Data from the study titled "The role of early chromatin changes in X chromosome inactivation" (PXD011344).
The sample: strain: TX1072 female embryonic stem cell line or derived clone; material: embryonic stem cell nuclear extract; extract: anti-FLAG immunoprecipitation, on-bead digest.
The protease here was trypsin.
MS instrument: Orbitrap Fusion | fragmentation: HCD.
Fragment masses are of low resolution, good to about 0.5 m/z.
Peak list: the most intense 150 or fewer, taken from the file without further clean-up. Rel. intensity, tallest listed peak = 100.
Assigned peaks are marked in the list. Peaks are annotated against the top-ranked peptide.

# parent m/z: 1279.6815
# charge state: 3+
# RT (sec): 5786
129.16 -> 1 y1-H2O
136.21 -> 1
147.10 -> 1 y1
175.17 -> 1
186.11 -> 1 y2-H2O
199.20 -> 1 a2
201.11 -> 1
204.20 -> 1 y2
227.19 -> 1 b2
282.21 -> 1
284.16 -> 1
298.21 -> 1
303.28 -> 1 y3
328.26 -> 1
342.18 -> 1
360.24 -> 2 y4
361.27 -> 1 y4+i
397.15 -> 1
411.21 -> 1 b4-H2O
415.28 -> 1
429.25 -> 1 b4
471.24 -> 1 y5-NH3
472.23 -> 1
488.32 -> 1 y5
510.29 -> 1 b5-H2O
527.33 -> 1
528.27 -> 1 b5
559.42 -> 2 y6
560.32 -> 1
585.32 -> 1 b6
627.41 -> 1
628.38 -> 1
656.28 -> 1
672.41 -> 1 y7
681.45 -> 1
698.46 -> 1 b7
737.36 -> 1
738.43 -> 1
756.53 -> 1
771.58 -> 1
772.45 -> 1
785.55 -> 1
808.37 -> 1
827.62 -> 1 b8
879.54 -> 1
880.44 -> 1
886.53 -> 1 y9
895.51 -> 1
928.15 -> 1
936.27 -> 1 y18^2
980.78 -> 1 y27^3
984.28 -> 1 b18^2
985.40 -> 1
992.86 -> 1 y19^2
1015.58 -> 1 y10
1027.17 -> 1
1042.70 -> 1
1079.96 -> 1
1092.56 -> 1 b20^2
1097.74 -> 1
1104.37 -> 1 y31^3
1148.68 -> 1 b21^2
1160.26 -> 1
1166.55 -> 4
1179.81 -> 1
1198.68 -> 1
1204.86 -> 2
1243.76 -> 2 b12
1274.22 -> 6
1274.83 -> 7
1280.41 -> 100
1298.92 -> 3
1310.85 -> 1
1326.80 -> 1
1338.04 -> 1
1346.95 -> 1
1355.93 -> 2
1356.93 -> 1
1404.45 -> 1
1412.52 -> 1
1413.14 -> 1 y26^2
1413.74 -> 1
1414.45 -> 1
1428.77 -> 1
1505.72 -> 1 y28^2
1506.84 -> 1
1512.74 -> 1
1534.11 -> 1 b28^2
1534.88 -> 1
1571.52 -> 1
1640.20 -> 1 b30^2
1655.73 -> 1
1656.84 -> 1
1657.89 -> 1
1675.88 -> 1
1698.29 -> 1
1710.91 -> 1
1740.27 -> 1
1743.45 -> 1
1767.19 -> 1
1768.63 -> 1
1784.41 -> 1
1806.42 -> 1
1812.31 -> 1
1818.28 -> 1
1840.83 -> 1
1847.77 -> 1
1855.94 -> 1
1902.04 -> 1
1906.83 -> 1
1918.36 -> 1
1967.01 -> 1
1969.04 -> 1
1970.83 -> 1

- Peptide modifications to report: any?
  Nope.

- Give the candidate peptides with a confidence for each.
  - ILDSVGIEADDDRLNKVISELNGKNIEDVIAQGVGK (prob. 0.99)

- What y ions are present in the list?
  y1, y2, y3, y4, y5, y6, y7, y9, y10, y18, y19, y26, y27, y28 and y31.

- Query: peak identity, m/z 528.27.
  Peak at m/z 528.27, assigned b5: the first 5 residues (ILDSV), charge 1+.

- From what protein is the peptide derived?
  Large ribosomal subunit protein P2 (Rplp2, P99027), residues 26 to 61.

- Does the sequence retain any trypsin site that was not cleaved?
  3: after R13, K16 and K24.